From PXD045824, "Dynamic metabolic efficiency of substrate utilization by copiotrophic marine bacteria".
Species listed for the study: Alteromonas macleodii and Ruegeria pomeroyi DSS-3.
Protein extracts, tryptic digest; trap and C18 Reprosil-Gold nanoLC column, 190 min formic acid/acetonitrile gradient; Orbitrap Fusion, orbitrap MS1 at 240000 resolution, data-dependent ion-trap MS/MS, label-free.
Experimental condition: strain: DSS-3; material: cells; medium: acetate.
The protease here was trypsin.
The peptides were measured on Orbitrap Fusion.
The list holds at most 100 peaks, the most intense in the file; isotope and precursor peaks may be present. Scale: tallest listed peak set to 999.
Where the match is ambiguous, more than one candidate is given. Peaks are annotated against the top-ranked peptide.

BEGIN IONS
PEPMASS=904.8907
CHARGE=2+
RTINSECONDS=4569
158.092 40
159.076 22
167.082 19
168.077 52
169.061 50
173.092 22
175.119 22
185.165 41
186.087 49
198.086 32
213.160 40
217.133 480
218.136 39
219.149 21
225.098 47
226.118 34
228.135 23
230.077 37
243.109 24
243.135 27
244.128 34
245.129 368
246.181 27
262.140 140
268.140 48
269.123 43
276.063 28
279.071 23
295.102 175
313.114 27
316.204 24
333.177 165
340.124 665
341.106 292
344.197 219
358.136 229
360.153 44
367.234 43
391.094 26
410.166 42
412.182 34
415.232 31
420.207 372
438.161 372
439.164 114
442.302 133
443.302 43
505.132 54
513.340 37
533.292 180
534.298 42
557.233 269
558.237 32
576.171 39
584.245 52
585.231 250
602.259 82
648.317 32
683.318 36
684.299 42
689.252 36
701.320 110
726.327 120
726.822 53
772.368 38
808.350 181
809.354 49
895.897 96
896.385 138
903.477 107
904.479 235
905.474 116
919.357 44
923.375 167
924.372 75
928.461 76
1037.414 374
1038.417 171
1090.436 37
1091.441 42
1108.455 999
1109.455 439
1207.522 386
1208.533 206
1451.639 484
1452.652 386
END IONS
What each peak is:
158.092 a2+
159.076 internal-SA
168.077 b2-H2O+
169.061 b2-NH3+
186.087 b2+
217.133 internal-PF-CO
218.136 internal-PF-CO iso1
225.098 b3-H2O+
230.077 internal-ND
243.109 b3+
244.128 y2-H2O+
245.129 internal-PF
262.140 y2+
276.063 internal-DC(+57.02)
333.177 y3+
340.124 b4-H2O+
341.106 b4-NH3+
344.197 internal-PFV
358.136 b4+
360.153 internal-DPF
391.094 internal-DC(+57.02)D
415.232 internal-PFVA
420.207 y4+
438.161 b5-NH3+
439.164 b5-NH3+ iso1
505.132 internal-NDC(+57.02)D
533.292 y5+
534.298 y5+ iso1
584.245 b6-H2O+
585.231 b6-NH3+
602.259 b6+
648.317 y6+
683.318 b7-H2O+
684.299 b7-NH3+
701.320 b7+
726.327 y13++
726.822 y13++ iso1
772.368 b8+
808.350 y7+
809.354 y7+ iso1
896.385 precursor-NH3++
923.375 y8+
924.372 y8+ iso1
1037.414 y9+
1038.417 y9+ iso1
1090.436 y10-H2O+
1091.441 y10-NH3+
1108.455 y10+
1109.455 y10+ iso1
1207.522 y11+
1208.533 y11+ iso1
1451.639 y13+
1452.652 y13+ iso1
Best candidate: QGGDPFVANDC(+57.02)DLSADK
Confidence: 99%
PTMs: carbamidomethylation on C11 | Theoretical neutral mass: 1807.7683 Da | Mass error: -0.8 ppm | Intensity explained: 82% | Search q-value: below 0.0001 | Organism: Ruegeria pomeroyi | Stretches of unproven order: Q1-G2, P5-F6, D16-K17